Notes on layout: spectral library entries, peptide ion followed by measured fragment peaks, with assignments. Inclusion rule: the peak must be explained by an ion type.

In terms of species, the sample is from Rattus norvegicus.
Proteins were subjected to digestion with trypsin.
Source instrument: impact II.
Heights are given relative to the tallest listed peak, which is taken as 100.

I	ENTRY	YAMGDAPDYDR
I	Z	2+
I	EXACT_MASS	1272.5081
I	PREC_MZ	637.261
m/z  RA  Annotation
207.112  20  a2
235.107  97  b2
375.132  17  internal-AMGD
453.207  100  y3
648.262  16  y5-17
665.292  37  y5
736.324  26  y6
908.375  92  y8
$$$$
How sure: confident, 99%